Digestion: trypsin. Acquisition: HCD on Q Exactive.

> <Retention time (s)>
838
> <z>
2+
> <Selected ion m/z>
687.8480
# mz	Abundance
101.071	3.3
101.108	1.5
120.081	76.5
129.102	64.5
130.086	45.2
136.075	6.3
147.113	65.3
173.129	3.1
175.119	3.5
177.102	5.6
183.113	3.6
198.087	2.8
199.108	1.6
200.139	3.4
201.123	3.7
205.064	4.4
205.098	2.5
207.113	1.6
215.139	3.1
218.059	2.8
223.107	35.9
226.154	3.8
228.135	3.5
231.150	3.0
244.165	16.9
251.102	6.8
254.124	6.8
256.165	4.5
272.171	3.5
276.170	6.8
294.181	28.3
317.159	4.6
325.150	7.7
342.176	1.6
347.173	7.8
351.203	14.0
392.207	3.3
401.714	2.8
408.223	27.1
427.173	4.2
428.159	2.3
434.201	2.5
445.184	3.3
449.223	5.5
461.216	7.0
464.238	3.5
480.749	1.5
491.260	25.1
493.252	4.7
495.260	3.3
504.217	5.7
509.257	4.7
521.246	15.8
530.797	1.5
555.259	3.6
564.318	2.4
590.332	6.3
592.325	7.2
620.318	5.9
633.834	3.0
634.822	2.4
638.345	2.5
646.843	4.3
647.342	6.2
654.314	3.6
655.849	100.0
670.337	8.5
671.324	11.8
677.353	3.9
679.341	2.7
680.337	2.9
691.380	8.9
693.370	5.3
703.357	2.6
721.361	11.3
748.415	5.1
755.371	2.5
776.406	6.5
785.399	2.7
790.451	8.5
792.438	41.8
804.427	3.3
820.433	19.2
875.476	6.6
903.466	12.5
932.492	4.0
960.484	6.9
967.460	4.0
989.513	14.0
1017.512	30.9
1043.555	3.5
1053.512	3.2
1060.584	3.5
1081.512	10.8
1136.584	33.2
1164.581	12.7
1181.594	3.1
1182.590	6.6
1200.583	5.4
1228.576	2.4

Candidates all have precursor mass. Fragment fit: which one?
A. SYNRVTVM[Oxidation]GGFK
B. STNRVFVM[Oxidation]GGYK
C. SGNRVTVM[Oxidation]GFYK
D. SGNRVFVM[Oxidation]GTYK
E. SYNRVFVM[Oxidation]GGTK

SYNRVTVM[Oxidation]GGFK, choice A. Matched b and y ions by option: 14 for A, 3 for B, 4 for C, 4 for D and 6 for E.

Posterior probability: 0.99
Identified fragments: imm(K) at 101.108, imm(F) at 120.081, y1-H2O at 129.102, y1-NH3 at 130.086, imm(Y) at 136.075, y1 at 147.113, a2 at 223.107, b2 at 251.102, y2-H2O at 276.170, y2 at 294.181, y3 at 351.203, b7-H2O++ at 401.714, y4 at 408.223, y5-CH4SO at 491.260, a4 at 493.252, b4-NH3 at 504.217, b4 at 521.246, y5 at 555.259, y6-CH4SO at 590.332, b5 at 620.318, prec-CH4SO++ at 655.849, y7-CH4SO at 691.380, a6 at 693.370, b6-H2O at 703.357, b6 at 721.361, y7 at 755.371, a7 at 792.438, b7 at 820.433, b8-CH4SO at 903.466, b9-CH4SO at 960.484, b8 at 967.460, b10-CH4SO at 1017.512, a10 at 1053.512, y10-CH4SO at 1060.584, b10 at 1081.512, b11-CH4SO at 1164.581, a11 at 1200.583, b11 at 1228.576